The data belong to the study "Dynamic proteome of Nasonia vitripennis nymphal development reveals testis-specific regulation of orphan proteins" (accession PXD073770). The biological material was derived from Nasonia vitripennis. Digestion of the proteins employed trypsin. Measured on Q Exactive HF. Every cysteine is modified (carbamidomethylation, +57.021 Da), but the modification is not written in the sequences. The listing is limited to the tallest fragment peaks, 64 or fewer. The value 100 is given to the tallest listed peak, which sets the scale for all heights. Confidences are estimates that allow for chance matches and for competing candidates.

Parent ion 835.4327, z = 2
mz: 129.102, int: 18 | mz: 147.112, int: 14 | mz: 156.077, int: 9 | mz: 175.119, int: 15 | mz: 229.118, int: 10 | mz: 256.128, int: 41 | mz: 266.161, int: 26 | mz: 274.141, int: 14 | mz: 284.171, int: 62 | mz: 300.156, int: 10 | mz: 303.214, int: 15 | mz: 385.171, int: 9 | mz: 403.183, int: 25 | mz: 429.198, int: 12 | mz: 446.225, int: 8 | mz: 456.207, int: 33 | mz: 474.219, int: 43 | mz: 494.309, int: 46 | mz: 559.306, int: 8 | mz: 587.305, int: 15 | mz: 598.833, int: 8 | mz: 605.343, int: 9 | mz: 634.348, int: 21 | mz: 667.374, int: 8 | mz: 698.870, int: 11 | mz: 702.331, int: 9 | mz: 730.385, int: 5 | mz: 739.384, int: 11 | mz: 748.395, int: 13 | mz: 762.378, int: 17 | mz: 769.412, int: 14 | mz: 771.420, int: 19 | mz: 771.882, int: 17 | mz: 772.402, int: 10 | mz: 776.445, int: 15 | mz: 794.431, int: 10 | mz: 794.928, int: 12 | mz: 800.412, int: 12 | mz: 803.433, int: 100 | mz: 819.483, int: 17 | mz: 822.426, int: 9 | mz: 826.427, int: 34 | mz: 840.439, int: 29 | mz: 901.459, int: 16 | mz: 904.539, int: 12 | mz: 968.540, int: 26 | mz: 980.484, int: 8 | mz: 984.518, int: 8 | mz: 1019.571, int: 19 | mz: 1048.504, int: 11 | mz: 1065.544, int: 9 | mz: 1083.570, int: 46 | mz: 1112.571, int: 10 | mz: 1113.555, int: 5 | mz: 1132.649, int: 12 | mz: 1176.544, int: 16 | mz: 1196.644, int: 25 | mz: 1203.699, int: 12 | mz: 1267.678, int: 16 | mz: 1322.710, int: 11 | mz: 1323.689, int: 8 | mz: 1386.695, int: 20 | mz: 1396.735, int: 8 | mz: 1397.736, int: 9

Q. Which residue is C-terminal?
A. Lysine, symbol K.

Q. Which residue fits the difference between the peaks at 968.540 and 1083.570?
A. Difference 115.030, in line with aspartate (D) (residue mass 115.027).

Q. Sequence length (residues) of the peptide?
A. Residue count: 15.

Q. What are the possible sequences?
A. SSVEAIDKAM[Oxidation]QPIHK (99%)

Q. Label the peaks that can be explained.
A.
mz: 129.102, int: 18 y1-H2O | mz: 147.112, int: 14 y1 | mz: 156.077, int: 9 ? | mz: 175.119, int: 15 ? | mz: 229.118, int: 10 internal VE | mz: 256.128, int: 41 b3-H2O | mz: 266.161, int: 26 y2-H2O | mz: 274.141, int: 14 b3 | mz: 284.171, int: 62 y2 | mz: 300.156, int: 10 internal VEA | mz: 303.214, int: 15 ? | mz: 385.171, int: 9 b4-H2O | mz: 403.183, int: 25 b4 | mz: 429.198, int: 12 internal EAID | mz: 446.225, int: 8 a5 | mz: 456.207, int: 33 b5-H2O | mz: 474.219, int: 43 b5 | mz: 494.309, int: 46 y4 | mz: 559.306, int: 8 a6 | mz: 587.305, int: 15 b6 | mz: 598.833, int: 8 y10(2+) | mz: 605.343, int: 9 y5-NH3 | mz: 634.348, int: 21 y11(2+) | mz: 667.374, int: 8 ? | mz: 698.870, int: 11 y12(2+) | mz: 702.331, int: 9 b7 | mz: 730.385, int: 5 ? | mz: 739.384, int: 11 y13-H2O(2+) | mz: 748.395, int: 13 y13(2+) | mz: 762.378, int: 17 b14(2+) | mz: 769.412, int: 14 y6 | mz: 771.420, int: 19 ? | mz: 771.882, int: 17 ? | mz: 772.402, int: 10 ? | mz: 776.445, int: 15 y7-CH4SO | mz: 794.431, int: 10 ? | mz: 794.928, int: 12 ? | mz: 800.412, int: 12 ? | mz: 803.433, int: 100 precursor-CH4SO(2+) | mz: 819.483, int: 17 ? | mz: 822.426, int: 9 ? | mz: 826.427, int: 34 precursor-H2O(2+) | mz: 840.439, int: 29 y7 | mz: 901.459, int: 16 b9 | mz: 904.539, int: 12 y8-CH4SO | mz: 968.540, int: 26 y8 | mz: 980.484, int: 8 ? | mz: 984.518, int: 8 ? | mz: 1019.571, int: 19 y9-CH4SO | mz: 1048.504, int: 11 b10 | mz: 1065.544, int: 9 y9-H2O | mz: 1083.570, int: 46 y9 | mz: 1112.571, int: 10 ? | mz: 1113.555, int: 5 ? | mz: 1132.649, int: 12 y10-CH4SO | mz: 1176.544, int: 16 b11 | mz: 1196.644, int: 25 y10 | mz: 1203.699, int: 12 ? | mz: 1267.678, int: 16 y11 | mz: 1322.710, int: 11 ? | mz: 1323.689, int: 8 ? | mz: 1386.695, int: 20 b13 | mz: 1396.735, int: 8 y12 | mz: 1397.736, int: 9 y12 M+1

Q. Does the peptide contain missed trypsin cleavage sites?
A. After K8; 1 in total.

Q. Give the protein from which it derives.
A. Apolipophorins (100120378, A0A7M7G5E8), residues 291 to 305.

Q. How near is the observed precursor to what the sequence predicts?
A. A theoretical m/z of 835.4325 puts the error at +0.2 ppm.